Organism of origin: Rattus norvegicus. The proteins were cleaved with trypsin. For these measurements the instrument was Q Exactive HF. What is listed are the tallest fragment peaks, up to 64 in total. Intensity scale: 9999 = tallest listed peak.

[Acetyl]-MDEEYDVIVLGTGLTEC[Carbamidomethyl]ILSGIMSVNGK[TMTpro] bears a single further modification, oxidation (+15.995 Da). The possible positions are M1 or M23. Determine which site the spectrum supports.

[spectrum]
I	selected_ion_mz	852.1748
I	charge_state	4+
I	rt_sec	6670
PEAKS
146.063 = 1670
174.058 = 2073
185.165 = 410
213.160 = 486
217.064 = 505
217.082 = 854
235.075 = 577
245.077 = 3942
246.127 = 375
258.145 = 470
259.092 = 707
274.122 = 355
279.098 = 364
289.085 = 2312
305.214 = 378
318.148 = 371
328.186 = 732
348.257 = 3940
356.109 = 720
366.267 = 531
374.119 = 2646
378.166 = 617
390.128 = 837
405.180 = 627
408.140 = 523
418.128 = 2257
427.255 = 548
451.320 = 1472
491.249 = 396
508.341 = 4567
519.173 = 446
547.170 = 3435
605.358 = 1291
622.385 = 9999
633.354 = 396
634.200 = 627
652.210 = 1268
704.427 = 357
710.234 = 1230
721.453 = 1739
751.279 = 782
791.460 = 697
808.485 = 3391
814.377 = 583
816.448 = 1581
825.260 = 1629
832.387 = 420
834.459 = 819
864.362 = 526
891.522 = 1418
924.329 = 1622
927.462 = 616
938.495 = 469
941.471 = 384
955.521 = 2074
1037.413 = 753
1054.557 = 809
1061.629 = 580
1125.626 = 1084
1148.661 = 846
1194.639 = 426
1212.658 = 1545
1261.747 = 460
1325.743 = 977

M23 carries the modification: [Acetyl]-MDEEYDVIVLGTGLTEC[Carbamidomethyl]ILSGIM[Oxidation]SVNGK[TMTpro]. With the modification on M23 there is a fit to b2 at 289.085, b3 at 418.128 and b4 at 547.170; with it on M1 there is not.

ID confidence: firm, 99%
Annotation: 622.39 = y3, 508.34 = y2, 245.08 = internal-DE, 547.17 = b4, 808.49 = y5, 374.12 = internal-DEE, 289.09 = b2, 418.13 = b3, 955.52 = y6, 174.06 = b1, 721.45 = y4, 146.06 = a1, 825.26 = b6, 924.33 = b7, 1212.66 = y9, 451.32 = y1, 891.52 = y6-CH4SO, 605.36 = y3-NH3, 710.23 = b5, 1125.63 = y8, 1325.74 = y10, 217.08 = internal-DE-CO, 1148.66 = y9-CH4SO, 390.13 = internal-EYD-H2O, 1037.41 = b8, 328.19 = internal-DVI, 356.11 = internal-DEE-H2O, 259.09 = internal-EE, 791.46 = y5-NH3, 405.18 = internal-SGIM[Oxidation], 378.17 = internal-YDV, 1061.63 = y8-CH4SO, 235.08 = internal-M[Oxidation]S, 427.26 = internal-DVIV, 408.14 = internal-EYD, 217.06 = internal-M[Oxidation]S-H2O, 213.16 = internal-VI, 258.15 = internal-LSG, 938.50 = y6-NH3, 1261.75 = y10-CH4SO, 519.17 = a4, 1194.64 = y9-H2O, 185.17 = internal-VI-CO, 491.25 = internal-YDVI, 305.21 = tag ion, 246.13 = internal-C[Carbamidomethyl]I-CO, 318.15 = internal-GIM[Oxidation], 279.10 = internal-YD, 704.43 = y4-NH3, 274.12 = internal-C[Carbamidomethyl]I